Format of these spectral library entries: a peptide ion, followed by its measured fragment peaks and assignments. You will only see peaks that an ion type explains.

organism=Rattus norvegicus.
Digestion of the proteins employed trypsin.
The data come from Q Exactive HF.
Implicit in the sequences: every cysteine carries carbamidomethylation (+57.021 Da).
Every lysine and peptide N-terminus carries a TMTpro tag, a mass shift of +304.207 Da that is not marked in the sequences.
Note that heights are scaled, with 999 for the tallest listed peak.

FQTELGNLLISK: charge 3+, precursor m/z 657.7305
120.0807/102 <imm. F>
171.1127/22 <internal LG>
172.0716/43 <internal GN>
183.1128/19 <internal IS-H2O>
199.1805/63 <internal LL-CO>
200.1393/36 <internal NL-CO>
201.1234/20 <internal IS>
213.0870/19 <internal TE-H2O>
227.1754/23 <internal LL>
228.1342/32 <internal NL>
231.0976/21 <internal TE>
285.1559/132 <internal LGN>
305.2145/68 <intact tag>
398.2395/24 <internal LGNL>
451.3199/434 <y(1)>
452.2827/104 <b(1)>
538.3521/847 <y(2)>
580.3413/221 <b(2)>
633.4260/20 <y(3)-H2O>
651.4363/646 <y(3)>
663.3790/165 <b(3)-H2O>
681.3897/203 <b(3)>
764.5204/282 <y(4)>
782.4386/78 <a(4)>
792.4207/273 <b(4)-H2O>
810.4317/999 <b(4)>
877.6038/22 <y(5)>
895.5204/21 <a(5)>
905.5031/37 <b(5)-H2O>
923.5158/292 <b(5)>
962.5253/50 <b(6)-H2O>
980.5377/345 <b(6)>
1066.5856/63 <a(7)>
1076.5692/35 <b(7)-H2O>
1094.5807/550 <b(7)>
1189.6512/50 <b(8)-H2O>
1207.6646/650 <b(8)>
1320.7505/22 <b(9)>
Assignment confidence: 99%

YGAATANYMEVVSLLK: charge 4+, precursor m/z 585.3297
136.0757/90 <imm. Y>
155.0815/41 <internal AT-H2O>
173.0920/38 <internal AT>
173.1284/108 <internal SL-CO>
201.1233/57 <internal SL>
250.1185/36 <internal NY-CO>
261.0903/75 <internal ME>
278.1136/45 <internal NY>
305.2145/57 <intact tag>
349.1508/36 <internal ANY>
360.1588/43 <internal MEV>
409.1538/36 <internal NYM>
424.1536/49 <internal YME>
440.2829/276 <a(1)>
451.3199/999 <y(1)>
525.2994/198 <b(2)>
538.1970/44 <internal NYME>
564.4039/785 <y(2)>
568.3417/85 <a(3)>
596.3364/405 <b(3)>
639.3781/41 <a(4)>
667.3737/192 <b(4)>
677.4883/130 <y(3)>
750.4100/97 <b(5)-H2O>
764.5206/319 <y(4)>
768.4213/104 <b(5)>
821.4474/103 <b(6)-H2O>
839.4581/109 <b(6)>
863.5879/85 <y(5)>
936.4741/107 <b(7)-NH3>
953.5006/136 <b(7)>
1099.5417/142 <b(8)-NH3>
1116.5642/315 <b(8)>
1230.5826/89 <b(9)-NH3>
1247.6027/85 <b(9)>
1358.6324/226 <b(10)-H2O>
1376.6469/121 <b(10)>
1457.7012/53 <b(11)-H2O>
Assignment confidence: 99%